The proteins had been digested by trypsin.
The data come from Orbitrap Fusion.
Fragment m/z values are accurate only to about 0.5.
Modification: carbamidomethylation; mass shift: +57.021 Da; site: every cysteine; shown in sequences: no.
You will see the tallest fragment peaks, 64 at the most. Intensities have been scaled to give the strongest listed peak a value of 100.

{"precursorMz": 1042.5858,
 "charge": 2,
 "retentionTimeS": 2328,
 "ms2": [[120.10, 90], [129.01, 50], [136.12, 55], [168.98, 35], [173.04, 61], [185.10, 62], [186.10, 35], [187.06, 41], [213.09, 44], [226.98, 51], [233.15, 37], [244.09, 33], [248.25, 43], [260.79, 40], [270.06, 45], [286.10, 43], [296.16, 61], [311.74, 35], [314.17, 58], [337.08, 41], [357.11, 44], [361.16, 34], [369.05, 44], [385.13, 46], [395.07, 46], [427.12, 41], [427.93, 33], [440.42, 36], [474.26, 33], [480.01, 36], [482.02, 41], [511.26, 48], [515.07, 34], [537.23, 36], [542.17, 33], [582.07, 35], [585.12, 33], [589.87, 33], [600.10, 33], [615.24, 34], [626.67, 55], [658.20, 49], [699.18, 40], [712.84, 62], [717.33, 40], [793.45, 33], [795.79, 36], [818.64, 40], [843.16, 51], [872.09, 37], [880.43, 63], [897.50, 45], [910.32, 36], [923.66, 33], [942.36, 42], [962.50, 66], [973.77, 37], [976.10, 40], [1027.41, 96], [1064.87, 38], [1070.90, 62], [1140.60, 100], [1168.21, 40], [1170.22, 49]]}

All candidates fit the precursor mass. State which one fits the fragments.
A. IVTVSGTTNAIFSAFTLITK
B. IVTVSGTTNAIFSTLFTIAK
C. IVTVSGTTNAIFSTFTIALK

Best fit: A
Matches (b and y ions) = 10 for A, 7 for B and 7 for C.

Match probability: 99%
Matched peaks:
120.10  imm F
129.01  y1-H2O+
185.10  a2+
213.09  b2+
286.10  a3+
296.16  b3-H2O+
314.17  b3+
361.16  y3+
474.26  y4+
658.20  b7+
793.45  y7+
880.43  y8+
1027.41  y9+
1140.60  y10+